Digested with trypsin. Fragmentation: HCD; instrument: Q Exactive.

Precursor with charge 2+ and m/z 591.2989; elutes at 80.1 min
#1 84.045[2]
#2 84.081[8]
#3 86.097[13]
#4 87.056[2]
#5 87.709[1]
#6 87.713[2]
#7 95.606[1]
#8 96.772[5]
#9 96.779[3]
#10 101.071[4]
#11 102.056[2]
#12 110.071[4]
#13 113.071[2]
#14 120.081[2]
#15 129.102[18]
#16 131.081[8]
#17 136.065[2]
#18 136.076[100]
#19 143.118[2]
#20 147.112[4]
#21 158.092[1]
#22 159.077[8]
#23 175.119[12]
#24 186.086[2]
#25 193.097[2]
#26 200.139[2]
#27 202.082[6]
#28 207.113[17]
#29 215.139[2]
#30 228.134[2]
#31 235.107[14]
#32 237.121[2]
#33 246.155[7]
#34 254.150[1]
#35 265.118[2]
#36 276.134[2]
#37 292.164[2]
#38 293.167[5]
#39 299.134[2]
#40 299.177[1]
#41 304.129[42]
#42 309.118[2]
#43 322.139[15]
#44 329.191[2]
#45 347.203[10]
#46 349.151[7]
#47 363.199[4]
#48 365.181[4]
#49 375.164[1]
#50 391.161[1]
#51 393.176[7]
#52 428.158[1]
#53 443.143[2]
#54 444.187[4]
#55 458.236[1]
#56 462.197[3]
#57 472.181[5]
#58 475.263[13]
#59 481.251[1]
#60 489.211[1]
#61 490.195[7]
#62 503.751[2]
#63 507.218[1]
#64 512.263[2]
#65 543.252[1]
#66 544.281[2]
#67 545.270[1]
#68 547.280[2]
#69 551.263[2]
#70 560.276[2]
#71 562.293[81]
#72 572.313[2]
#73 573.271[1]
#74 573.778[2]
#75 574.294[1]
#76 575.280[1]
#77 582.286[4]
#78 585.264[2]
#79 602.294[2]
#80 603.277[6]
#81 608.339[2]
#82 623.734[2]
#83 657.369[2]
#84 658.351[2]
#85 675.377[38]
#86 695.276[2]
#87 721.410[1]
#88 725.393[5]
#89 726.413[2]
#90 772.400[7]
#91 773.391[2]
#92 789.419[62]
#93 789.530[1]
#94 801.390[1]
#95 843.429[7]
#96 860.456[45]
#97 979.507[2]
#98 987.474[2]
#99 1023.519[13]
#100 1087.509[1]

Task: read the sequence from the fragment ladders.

For precursor m/z 591.2989 and charge 2+: neutral mass 1180.583 Da.

We read the y series from the C-terminus, starting from water plus a proton (19.018):
y1 175.119: +156.101 = R
y2 246.155: +71.036 = A
y3 347.203: +101.048 = T
y4 475.263: +128.060 = Q
y5 562.293: +87.030 = S
y6 675.377: +113.084 = L/I
y7 789.419: +114.042 = N
y8 860.456: +71.037 = A
y9 1023.519: +163.063 = Y
Final y -> MH+: 158.07 = maybe A + S, or G + T; order not shown

b series read N-terminus first; origin at a proton (1.007):
b2 159.077: +158.070 = maybe A + S, or G + T; order not shown
b3 322.139: +163.062 = Y
b4 393.176: +71.037 = A
b5 507.218: +114.042 = N

Partial sequence: <gap 158.070>YANLSQTAR. Any L could be I.

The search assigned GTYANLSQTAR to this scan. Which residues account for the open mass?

158.070 = GT (calculated 158.069)
Peptide mass: 1180.584 Da (calculated).

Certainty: 0.99
Fragment annotation: Imm-Q-NH3 = 84.045, Imm-L/I = 86.097, Imm-N = 87.056, Imm-Q = 101.071, a2 = 131.081, Imm-Y = 136.076, y1-NH3 = 158.092, b2 = 159.077, y1 = 175.119, internal-AN = 186.086, internal-NL-CO = 200.139, internal-YA-CO = 207.113, internal-NL = 228.134, internal-YA = 235.107, internal-TY-CO = 237.121, y2 = 246.155, internal-TY = 265.118, b3-H2O = 304.129, b3 = 322.139, y3-H2O = 329.191, y3 = 347.203, internal-YAN = 349.151, a4 = 365.181, b4-H2O = 375.164, b4 = 393.176, y4-NH3 = 458.236, y4 = 475.263, b5-H2O = 489.211, b5-NH3 = 490.195, y9-NH3^2+ = 503.751, b5 = 507.218, y9^2+ = 512.263, y5-H2O = 544.281, y5-NH3 = 545.270, y5 = 562.293, precursor-H2O^2+ = 582.286, b6-H2O = 602.294, b6-NH3 = 603.277, y6-H2O = 657.369, y6-NH3 = 658.351, y6 = 675.377, y7-NH3 = 772.400, y7 = 789.419, y8-NH3 = 843.429, y8 = 860.456, y9 = 1023.519